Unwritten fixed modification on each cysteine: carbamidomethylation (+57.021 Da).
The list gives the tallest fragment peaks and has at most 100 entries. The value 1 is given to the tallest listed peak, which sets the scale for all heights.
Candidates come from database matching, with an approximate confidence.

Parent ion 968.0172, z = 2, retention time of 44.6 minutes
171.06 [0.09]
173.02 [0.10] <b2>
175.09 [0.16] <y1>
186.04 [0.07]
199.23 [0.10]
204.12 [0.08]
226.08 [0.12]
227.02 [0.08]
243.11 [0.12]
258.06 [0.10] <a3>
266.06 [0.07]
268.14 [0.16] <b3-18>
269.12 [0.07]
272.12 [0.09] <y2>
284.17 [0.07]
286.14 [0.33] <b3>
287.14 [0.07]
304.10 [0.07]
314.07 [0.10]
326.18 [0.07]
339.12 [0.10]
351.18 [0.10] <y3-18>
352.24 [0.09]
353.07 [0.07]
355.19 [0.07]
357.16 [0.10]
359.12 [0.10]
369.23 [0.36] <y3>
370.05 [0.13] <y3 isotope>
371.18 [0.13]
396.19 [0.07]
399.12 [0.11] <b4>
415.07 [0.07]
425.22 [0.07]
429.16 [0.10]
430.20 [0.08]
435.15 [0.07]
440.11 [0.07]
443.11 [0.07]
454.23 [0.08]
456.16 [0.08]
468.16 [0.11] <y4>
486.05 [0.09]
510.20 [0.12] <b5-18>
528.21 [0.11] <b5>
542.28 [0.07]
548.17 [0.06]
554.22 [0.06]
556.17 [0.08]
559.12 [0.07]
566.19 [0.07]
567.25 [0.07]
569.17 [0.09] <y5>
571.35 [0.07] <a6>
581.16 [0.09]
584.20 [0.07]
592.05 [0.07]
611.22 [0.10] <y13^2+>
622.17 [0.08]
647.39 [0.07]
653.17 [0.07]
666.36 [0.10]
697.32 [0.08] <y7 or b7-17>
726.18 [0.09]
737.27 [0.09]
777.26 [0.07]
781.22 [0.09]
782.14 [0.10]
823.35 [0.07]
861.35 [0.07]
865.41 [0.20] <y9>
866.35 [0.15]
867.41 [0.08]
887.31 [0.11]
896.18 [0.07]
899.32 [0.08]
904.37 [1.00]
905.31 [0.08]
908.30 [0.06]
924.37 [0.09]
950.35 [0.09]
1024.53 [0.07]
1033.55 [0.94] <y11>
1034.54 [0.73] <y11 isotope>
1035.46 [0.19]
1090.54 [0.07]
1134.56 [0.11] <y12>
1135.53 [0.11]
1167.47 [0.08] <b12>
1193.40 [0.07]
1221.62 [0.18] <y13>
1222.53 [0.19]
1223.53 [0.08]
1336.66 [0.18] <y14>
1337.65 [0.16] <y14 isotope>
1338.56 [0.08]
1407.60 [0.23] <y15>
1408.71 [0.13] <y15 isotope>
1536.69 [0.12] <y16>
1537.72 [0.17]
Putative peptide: TALLEAN[Deamidated]STPAPAGATVPPR [90%]
Molecular formula: C84H139N23O29; Monoisotopic mass: 1934.0109 Da; Cleavages seen: 15 of 19; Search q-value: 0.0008; Protein match: Pleckstrin homology domain-containing family B member 1 (PLEKHB1, Q9UF11); Residues: 121-140; Observed mass: 1934.020 Da; Residues whose order the peaks leave open: T1-A2, P10-A11, A13-A15

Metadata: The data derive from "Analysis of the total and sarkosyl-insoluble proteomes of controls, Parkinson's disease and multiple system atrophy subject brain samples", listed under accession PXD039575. Biological source: Homo sapiens. Experimental condition: material: post-mortem brain tissue. Proteins were proteolysed with trypsin. Run on Orbitrap Fusion Lumos, fragmented with HCD. The fragment scans are low resolution (about ±0.5 m/z).